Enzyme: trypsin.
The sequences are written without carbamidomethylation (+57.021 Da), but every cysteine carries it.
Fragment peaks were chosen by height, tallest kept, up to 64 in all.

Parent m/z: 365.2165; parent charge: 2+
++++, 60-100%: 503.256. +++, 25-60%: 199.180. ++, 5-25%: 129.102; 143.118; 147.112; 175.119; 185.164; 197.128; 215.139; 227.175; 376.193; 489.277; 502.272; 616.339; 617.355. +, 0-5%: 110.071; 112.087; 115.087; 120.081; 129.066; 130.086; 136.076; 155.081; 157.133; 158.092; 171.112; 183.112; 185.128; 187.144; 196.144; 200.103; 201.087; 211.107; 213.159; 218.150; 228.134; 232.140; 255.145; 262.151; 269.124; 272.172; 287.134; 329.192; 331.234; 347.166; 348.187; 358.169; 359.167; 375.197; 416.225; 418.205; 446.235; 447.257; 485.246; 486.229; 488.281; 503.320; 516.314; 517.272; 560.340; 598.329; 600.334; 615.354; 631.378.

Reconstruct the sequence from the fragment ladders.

With m/z 365.2165 and charge 2+, the precursor has a neutral mass of 728.418 Da.

The y-ion series, read from the C-terminus, with a start of 19.018 (water plus a proton):
y1 175.119: +156.101 = R
y3 375.197: +200.078 = a gap, perhaps A + E
y4 446.235: +71.038 = A
y5 503.256: +57.021 = G
y6 616.339: +113.083 = L/I
The whole peptide (MH+) lies 113.09 above the last y ion, matching L/I

Sequence with mass gaps: LLGA[200.078 Da]R. L = Leu or Ile.

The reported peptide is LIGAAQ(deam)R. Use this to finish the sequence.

The gap of 200.078 is AQ(deam), calculated 200.080.
The whole peptide comes to 728.418 Da, against 728.418 measured.

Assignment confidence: secure
Interpreted peaks: 503.256 (y5), 199.180 (a2), 175.119 (y1), 616.339 (y6), 227.175 (b2), 143.118 (IG-CO internal), 375.197 (y3), 158.092 (y1-NH3), 486.229 (y5-NH3), 171.112 (IG internal), 200.103 (GAA internal), 287.134 (y2-NH3), 358.169 (y3-NH3), 129.066 (GA internal), 112.087 (Imm-R-NH3), 201.087 (AQ(deam) internal), 446.235 (y4)